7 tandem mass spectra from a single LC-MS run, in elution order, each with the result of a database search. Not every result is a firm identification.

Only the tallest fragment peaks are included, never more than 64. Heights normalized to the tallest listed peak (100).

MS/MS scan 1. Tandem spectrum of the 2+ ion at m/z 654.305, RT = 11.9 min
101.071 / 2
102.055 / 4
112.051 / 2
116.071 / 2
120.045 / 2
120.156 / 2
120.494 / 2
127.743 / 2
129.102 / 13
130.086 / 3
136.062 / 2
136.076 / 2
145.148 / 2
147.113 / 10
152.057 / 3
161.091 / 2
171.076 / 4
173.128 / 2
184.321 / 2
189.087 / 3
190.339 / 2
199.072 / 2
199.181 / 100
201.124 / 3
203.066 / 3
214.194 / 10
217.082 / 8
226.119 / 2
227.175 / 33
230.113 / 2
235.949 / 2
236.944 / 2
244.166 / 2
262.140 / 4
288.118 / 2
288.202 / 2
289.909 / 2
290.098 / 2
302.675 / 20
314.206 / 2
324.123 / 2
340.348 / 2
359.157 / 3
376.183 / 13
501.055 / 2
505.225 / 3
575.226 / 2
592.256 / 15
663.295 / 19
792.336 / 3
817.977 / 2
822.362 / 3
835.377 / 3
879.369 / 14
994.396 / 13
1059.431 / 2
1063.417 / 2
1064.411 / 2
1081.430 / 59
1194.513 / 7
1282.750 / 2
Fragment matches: y1 (147.113), y2 (262.140), y3 (376.183), y4 (505.225), y5 (592.256), y6 (663.295), y7 (792.336), y8 (879.369), y9 (994.396), y10 (1081.430), y11 (1194.513), b2 (227.175), b3 (314.206), y1-H2O (129.102), y1-NH3 (130.086), y3-NH3 (359.157), y5-NH3 (575.226), y10-H2O (1063.417), y10-NH3 (1064.411), a2 (199.181), int(LS-CO) (173.128), int(SE-CO) (189.087), int(SE-H2O) (199.072), int(LS) (201.124), int(SD) (203.066), int(SE) (217.082), int(SEA) (288.118), int(SDS) (290.098), immonium E (102.055)
Likeliest peptide: ILSDSEASENDK
Match probability: 0.75
Could also be: none of these 0.25

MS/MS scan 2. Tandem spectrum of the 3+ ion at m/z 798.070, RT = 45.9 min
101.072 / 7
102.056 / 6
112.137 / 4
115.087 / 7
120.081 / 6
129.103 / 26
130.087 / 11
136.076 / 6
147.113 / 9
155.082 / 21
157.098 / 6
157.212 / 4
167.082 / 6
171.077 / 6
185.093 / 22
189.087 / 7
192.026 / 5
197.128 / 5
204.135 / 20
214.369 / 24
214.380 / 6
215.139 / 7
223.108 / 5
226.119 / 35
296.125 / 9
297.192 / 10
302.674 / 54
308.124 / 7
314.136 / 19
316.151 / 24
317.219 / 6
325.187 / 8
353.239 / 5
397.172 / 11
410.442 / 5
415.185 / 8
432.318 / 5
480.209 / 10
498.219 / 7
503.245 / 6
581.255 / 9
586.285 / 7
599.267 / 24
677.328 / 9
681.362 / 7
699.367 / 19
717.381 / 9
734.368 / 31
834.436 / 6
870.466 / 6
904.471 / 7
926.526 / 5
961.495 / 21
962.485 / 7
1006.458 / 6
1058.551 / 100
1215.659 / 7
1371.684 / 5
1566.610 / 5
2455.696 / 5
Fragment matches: y1 (147.113), y2 (204.135), y3 (317.219), y7 (734.368), y9 (904.471), y10 (961.495), y11 (1058.551), b5 (503.245), b7 (717.381), y1-H2O (129.103), y1-NH3 (130.087), b6-H2O (586.285), b7-H2O (699.367), int(PGA) (226.119), int(PSE-H2O) (296.125), int(PSE) (314.136), int(VSE) (316.151), int(PGAV) (325.187), int(PSET) (415.185), immonium Q (101.072), immonium E (102.056)
Likeliest peptide: VSTSQTIPSETTTPGAVSENSIGK selected as M+1
Match probability: 0.90
Molecular formula: C99H167N27O41

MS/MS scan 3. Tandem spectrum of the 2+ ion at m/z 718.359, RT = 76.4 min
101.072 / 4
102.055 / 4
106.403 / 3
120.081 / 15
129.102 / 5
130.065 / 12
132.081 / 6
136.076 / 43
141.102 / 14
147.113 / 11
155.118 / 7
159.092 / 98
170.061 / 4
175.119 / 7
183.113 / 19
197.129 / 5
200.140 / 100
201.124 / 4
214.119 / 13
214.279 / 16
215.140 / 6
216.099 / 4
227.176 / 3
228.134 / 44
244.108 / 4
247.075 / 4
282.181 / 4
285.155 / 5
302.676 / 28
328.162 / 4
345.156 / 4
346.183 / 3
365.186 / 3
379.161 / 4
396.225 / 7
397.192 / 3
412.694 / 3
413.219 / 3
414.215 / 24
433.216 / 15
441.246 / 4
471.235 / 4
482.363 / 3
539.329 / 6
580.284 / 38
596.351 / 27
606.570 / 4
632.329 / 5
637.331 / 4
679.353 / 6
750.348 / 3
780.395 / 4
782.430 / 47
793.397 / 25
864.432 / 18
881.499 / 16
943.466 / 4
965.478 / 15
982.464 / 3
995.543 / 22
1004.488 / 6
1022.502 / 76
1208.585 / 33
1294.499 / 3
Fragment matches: y1 (175.119), y3 (346.183), y4 (433.216), y5 (580.284), y6 (679.353), y7 (793.397), y8 (864.432), y9 (965.478), y10 (1022.502), y11 (1208.585), b2 (228.134), b3 (414.215), b4 (471.235), y10-H2O (1004.488), a2 (200.140), int(NV) (214.119), int(WG) (244.108), int(ANV) (285.155), int(WGT) (345.156), immonium F (120.081), immonium W (159.092)
Likeliest peptide: NLWGTANVFSNGR
Match probability: 0.75
Could also be: none of these 0.25

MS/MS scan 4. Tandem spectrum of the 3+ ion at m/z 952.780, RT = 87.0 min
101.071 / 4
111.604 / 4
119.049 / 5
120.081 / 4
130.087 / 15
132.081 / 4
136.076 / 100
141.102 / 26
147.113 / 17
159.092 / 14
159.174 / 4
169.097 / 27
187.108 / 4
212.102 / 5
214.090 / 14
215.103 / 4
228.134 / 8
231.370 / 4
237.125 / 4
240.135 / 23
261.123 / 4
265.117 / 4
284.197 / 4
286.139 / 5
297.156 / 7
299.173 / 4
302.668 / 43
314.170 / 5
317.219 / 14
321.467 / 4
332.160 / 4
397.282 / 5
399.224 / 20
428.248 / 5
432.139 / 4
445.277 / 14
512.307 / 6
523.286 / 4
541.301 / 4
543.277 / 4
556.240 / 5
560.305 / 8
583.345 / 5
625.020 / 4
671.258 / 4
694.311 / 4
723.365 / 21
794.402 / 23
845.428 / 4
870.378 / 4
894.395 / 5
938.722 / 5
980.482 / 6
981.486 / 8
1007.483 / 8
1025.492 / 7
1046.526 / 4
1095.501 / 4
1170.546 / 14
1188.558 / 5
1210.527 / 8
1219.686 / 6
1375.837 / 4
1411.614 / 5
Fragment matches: y1 (147.113), y3 (317.219), y4 (445.277), y5 (560.305), y6 (723.365), b2 (265.117), b10 (1025.492), b11 (1188.558), y1-NH3 (130.087), y4-NH3 (428.248), y5-NH3 (543.277), b9-H2O (894.395), b10-H2O (1007.483), b11-H2O (1170.546), a2 (237.125), int(PA-CO) (141.102), int(PA) (169.097), int(GPG) (212.102), int(PAA) (240.135), int(YP) (261.123), int(PAAG) (297.156), int(QGI) (299.173), int(YPA) (332.160), int(PGATTI) (541.301), immonium Q (101.071), immonium Y (136.076), immonium W (159.092)
Likeliest peptide: YTYGPGATTIYPAAGGSDDWSYDQGIK selected as M+2
Match probability: 0.90
Molecular formula: C129H180N30O44

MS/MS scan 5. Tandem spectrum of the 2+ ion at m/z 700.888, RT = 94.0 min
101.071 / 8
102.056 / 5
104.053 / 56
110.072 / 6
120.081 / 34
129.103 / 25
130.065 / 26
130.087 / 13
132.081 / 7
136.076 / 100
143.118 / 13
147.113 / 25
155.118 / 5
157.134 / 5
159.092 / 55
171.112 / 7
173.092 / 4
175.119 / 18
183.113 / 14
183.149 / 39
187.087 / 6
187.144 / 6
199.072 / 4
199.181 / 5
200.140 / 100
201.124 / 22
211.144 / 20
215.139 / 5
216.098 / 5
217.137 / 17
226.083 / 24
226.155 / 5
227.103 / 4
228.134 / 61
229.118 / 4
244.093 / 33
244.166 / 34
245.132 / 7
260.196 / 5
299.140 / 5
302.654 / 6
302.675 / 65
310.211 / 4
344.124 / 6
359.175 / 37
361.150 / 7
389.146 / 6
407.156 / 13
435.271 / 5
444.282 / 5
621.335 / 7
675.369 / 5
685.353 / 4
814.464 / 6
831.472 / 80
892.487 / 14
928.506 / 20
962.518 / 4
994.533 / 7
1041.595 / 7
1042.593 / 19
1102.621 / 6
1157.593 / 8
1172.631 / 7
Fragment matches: y1 (147.113), y2 (244.166), y4 (444.282), y7 (814.464), y8 (928.506), y9 (1041.595), y10 (1172.631), b2 (228.134), b3 (359.175), y1-H2O (129.103), y1-NH3 (130.087), y2-H2O (226.155), a2 (200.140), immonium Q (101.071), immonium E (102.056), immonium M (104.053), y9 iso1 (1042.593)
Likeliest peptide: NLMINLEQSLPK selected as M+1
Match probability: 0.99
Molecular formula: C61H106N16O19S

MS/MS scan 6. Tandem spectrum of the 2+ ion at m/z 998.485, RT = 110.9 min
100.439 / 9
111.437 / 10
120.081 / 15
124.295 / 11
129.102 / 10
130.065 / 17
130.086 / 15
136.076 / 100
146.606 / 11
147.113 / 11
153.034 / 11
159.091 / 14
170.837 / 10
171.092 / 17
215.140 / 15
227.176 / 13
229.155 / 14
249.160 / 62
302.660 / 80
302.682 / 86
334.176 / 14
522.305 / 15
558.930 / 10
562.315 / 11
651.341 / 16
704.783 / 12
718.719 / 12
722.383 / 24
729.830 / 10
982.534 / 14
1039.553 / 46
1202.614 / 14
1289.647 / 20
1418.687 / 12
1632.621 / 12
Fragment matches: y4 (522.305), y5 (651.341), y6 (722.383), y8 (982.534), y9 (1039.553), y10 (1202.614), y11 (1289.647), y12 (1418.687), b3 (334.176), a2 (249.160), immonium F (120.081), immonium Y (136.076)
Likeliest peptide: YLGGGEESYGFLAETFVR selected as M+1
Match probability: 0.99
Molecular formula: C92H131N21O29

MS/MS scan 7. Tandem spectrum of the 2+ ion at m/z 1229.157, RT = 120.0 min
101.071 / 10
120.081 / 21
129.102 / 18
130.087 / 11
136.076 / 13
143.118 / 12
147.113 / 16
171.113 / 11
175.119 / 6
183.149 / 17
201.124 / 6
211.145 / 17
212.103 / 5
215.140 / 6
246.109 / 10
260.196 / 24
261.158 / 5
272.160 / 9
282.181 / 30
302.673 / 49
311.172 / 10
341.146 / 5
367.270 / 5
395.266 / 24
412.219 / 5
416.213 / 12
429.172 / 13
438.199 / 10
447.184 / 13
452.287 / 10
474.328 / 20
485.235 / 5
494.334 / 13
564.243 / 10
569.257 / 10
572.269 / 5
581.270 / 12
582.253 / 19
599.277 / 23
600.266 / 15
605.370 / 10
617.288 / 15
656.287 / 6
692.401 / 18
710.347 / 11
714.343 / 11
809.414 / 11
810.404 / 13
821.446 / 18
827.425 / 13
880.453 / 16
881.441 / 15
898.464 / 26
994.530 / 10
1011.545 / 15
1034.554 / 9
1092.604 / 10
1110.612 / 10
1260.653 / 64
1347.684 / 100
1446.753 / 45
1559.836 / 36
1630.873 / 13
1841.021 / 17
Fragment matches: y1 (147.113), y2 (260.196), y4 (474.328), y5 (605.370), y6 (692.401), y7 (821.446), y9 (1034.554), y11 (1260.653), y12 (1347.684), y13 (1446.753), y14 (1559.836), y15 (1630.873), y17 (1841.021), b2 (171.113), y1-H2O (129.102), y1-NH3 (130.087), b12-NH3 (1092.604), a2 (143.118), int(PL-CO) (183.149), int(PL) (211.145), int(TI) (215.140), int(PLA) (282.181), int(PEN) (341.146), int(PLAL) (395.266), int(PLALV) (494.334), int(PENVE) (569.257), int(PENVES) (656.287)
Likeliest peptide: GIVGSSN(+0.98)PLALVSPENVESMTILK selected as M+1
Match probability: 0.90
Molecular formula: C107H182N26O37S

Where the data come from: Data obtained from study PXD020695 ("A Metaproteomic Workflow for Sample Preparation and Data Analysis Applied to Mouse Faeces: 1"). Methodological study of metaproteomics on mouse faeces, assessing sample preparation (with or without low speed centrifugation to remove debris) and data analysis strategies such as metagenome-derived versus single-organism databases and one- versus two-step searches. Metaproteome results are compared with metagenome taxonomy and function. Sample conditions: organism: mouse gut metagenome; material: faeces. For digestion, trypsin was used. Recorded with HCD fragmentation (instrument: Q Exactive HF).